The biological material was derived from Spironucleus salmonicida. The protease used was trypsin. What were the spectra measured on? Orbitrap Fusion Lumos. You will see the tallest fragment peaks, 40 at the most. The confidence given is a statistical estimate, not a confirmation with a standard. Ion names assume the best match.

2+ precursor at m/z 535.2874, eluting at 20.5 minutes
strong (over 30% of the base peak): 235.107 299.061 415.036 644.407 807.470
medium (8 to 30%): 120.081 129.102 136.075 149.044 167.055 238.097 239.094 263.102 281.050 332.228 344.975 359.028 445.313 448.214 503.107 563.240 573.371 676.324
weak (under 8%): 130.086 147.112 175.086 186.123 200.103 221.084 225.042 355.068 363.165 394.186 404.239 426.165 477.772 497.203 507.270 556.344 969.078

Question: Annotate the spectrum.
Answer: y(1) at 147.112, y(3) at 332.228, y(4) at 445.313, y(5) at 573.371, y(6) at 644.407, y(7) at 807.470, y(7) 2+ at 404.239, y(8) 2+ at 477.772, b(2) at 263.102, b(3) at 426.165, b(4) at 497.203, y(1)-H2O at 129.102, y(1)-NH3 at 130.086, y(5)-NH3 at 556.344, a(2) at 235.107, internal GK at 186.123, internal AQ at 200.103, internal YAQ at 363.165, imm F at 120.081, imm Y at 136.075

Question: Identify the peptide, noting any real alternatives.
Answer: DFYAQIGKK (near certain, 99%)

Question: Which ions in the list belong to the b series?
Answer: b2, b3 and b4.